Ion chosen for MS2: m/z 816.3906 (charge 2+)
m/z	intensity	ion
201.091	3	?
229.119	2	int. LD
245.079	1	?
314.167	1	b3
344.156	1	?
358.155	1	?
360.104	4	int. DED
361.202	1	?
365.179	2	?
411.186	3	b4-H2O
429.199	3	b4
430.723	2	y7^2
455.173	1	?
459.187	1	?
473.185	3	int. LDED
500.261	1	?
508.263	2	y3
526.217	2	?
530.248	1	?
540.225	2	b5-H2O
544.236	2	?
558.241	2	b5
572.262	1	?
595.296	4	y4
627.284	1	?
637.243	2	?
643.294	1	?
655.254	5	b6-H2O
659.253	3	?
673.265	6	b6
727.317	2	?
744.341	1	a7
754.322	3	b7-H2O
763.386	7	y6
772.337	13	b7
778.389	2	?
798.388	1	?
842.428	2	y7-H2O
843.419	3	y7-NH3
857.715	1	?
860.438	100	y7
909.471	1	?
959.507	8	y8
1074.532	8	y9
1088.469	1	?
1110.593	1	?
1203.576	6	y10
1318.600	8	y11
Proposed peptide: EALDEDVPPASFWR (99%)
Chemical formula: C74H106N18O24; Precursor mass error: +2.4 ppm; Share of listed intensity explained: 84%; Cleavages seen: 8 of 13; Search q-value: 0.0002; Source protein: ATP-dependent translocase ABCB1 (Abcb1a, P21447); Residues: 682-695; Species: Mus musculus; Neutral mass: 1630.767 Da

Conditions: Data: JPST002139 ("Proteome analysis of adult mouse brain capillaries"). The sample was taken from Mus musculus. The study sets up a method to isolate brain capillaries from a single mouse brain for proteomic analysis of the blood-brain barrier. This deposit holds the adult mouse data: brain capillary fractions and whole brain lysates, later compared with neonatal capillary fractions. Conditions of this sample: time: adult. Protease used: trypsin. MS instrument: TripleTOF 5600.